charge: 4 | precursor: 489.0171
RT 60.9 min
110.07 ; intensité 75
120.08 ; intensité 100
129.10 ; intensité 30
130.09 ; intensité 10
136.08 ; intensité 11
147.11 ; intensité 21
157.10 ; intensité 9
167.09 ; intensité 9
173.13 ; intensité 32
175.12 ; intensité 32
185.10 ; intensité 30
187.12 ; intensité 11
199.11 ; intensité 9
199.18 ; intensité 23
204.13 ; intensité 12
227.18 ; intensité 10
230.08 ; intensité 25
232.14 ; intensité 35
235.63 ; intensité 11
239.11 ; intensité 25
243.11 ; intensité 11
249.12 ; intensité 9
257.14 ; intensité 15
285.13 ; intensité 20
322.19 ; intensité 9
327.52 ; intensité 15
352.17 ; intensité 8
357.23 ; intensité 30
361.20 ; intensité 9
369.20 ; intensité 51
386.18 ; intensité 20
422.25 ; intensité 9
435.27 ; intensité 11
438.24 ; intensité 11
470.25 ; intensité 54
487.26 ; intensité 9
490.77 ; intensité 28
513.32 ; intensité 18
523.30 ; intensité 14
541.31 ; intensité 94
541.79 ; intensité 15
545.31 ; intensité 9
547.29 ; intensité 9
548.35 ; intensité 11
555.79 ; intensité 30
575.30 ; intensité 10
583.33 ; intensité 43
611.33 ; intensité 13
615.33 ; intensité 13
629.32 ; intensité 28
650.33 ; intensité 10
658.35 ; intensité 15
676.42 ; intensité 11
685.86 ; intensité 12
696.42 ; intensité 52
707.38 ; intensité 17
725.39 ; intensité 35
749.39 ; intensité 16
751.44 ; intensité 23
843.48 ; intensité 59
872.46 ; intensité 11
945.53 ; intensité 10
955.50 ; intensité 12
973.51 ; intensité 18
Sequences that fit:
* SLRPSPSFTHFLLTHGR (prob. 99%)
Calculated mass: 1952.0381 Da; Bond coverage: 13 of 16; Protein's organism: Homo sapiens; Stretches of unproven order: S1-R3, P4-S5
Annotation: 110.07: imm H | 120.08: imm F | 173.13: a(2)+ | 175.12: y(1)+ | 185.10: y(3)++ | 199.18: internal LL-CO | 227.18: internal LL | 232.14: y(2)+ | 235.63: y(4)++ | 239.11: internal TH | 249.12: internal FT | 257.14: internal HF-CO | 285.13: internal HF | 327.52: y(8)+++ | 352.17: y(3)-NH3+ | 357.23: b(3)+ | 361.20: y(9)+++ | 369.20: y(3)+ | 386.18: internal FTH | 422.25: y(7)++ | 470.25: y(4)+ | 487.26: b(9)++ | 490.77: y(8)++ | 513.32: a(5)+ | 523.30: b(5)-H2O+ | 541.31: b(5)+ | 555.79: b(10)++ | 583.33: y(5)+ | 629.32: b(11)++ | 658.35: y(11)++ | 685.86: b(12)++ | 696.42: y(6)+ | 707.38: b(7)-H2O+ | 725.39: b(7)+ | 843.48: y(7)+ | 872.46: b(8)+ | 955.50: b(9)-H2O+ | 973.51: b(9)+

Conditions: The sample analysed here came from Homo sapiens. Sample conditions: clinical group: histologically normal; time: adult; material: urinary bladder; extract: SDS-PAGE gel protein fractionation; method: gel fractionation, LTQ Orbitrap Elite; fraction: 11. Fragmented by HCD.